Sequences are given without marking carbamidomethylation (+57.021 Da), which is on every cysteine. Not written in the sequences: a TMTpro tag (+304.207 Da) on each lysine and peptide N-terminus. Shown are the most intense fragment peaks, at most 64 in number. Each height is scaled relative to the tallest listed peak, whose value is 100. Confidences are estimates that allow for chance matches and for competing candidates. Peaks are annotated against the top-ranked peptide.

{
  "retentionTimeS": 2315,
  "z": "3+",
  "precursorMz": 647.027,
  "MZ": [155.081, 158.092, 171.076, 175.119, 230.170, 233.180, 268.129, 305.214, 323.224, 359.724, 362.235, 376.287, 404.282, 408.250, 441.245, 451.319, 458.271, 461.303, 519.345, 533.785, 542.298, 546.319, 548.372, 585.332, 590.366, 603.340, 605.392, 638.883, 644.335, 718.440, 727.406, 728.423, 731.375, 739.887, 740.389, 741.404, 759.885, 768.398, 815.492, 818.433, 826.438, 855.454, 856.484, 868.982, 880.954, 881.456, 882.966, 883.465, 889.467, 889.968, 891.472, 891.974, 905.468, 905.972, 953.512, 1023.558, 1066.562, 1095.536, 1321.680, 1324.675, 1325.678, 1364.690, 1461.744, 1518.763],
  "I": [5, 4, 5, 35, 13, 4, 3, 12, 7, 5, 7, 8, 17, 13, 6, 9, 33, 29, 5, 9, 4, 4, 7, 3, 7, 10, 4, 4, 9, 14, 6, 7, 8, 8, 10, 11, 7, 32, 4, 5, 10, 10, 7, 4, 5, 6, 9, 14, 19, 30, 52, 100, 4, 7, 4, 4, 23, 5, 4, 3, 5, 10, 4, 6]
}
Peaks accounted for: 175.12 = y1 +R | 458.27 = y4 +P[Oxidation]GI | 644.34 = y6 +GE | 542.30 = y10 2+ | 739.89 = y14 2+ | 768.40 = y15 2+ +G | 404.28 = b1 +V | 461.30 = b2 +G | 728.42 = b5 +PP[Oxidation]G | 856.48 = b6 +Q | 741.40 = b12 2+ | 826.44 = b14 2+ +P[Oxidation]G | 158.09 = y1-NH3 | 441.25 = y4-NH3 | 953.51 = y9-NH3 | 1066.56 = y10-NH3 | 533.79 = y10-NH3 2+ | 1364.69 = y13-NH3 | 1461.74 = y14-NH3 | 731.38 = y14-NH3 2+ | 1518.76 = y15-NH3 | 759.89 = y15-NH3 2+ | 376.29 = a1 | 155.08 = GP internal | 171.08 = P[Oxidation]G internal | 268.13 = GPP[Oxidation] internal | 305.21 = whole tag | 740.39 = y14 2+ M+1
Call: VGPP[Oxidation]GQP[Oxidation]GLRGEP[Oxidation]GIR (75%)
Measured neutral mass: 1938.059 Da

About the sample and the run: Derived from Homo sapiens. Digestion was done with trypsin. The instrument in this experiment was Orbitrap Exploris 480; ions were fragmented by HCD.